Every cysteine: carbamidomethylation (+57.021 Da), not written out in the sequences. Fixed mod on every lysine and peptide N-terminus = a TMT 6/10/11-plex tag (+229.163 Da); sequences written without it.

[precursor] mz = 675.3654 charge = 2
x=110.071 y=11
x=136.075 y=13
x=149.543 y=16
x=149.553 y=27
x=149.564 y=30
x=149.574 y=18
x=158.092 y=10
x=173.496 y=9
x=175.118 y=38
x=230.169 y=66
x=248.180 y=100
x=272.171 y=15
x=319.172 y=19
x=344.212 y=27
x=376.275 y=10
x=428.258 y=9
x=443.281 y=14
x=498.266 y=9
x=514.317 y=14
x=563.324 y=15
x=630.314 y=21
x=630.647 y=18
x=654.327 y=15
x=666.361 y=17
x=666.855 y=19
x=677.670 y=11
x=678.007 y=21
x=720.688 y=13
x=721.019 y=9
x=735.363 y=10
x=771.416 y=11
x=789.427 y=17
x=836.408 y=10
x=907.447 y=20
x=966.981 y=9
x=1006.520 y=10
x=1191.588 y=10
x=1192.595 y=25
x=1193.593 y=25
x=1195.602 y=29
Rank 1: NVATSSLEGSR
ID confidence: 99%
Lower-ranked matches: nothing close
Mods: only the fixed ones
Formula: C52[13C]4H97N16[15N]O21
Calculated mass: 1348.7149 Da
Error: +1.0 ppm
Share of listed intensity explained: 41%
Bond coverage: 7 of 10
Organism: Sus scrofa
Measured neutral mass: 1348.716 Da
Residues the ladder does not order: L7-E8, G9-S10
Assignments:
mz,ion
158.092,y1-NH3
175.118,y1
230.169,cleaved tag
319.172,y3
344.212,b1
443.281,b2
514.317,b3
630.314,y6-H2O
666.361,precursor-H2O²⁺
666.855,precursor-NH3²⁺
735.363,y7
771.416,b6-H2O
789.427,b6
836.408,y8
907.447,y9
1006.520,y10

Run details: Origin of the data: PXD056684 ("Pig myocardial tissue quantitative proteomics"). The sample analysed here came from Sus scrofa domesticus. Myocardial proteins were digested with trypsin on 30K filters and labelled with TMT10plex. Peptides were separated on a 50 cm C18 nano-column with a 300 min gradient and analysed on an Orbitrap Fusion by DDA with HCD fragmentation. The sample: strain: Large White; material: myocardial tissue. Proteins were subjected to digestion with trypsin. Instrument and fragmentation method: Orbitrap Fusion, HCD.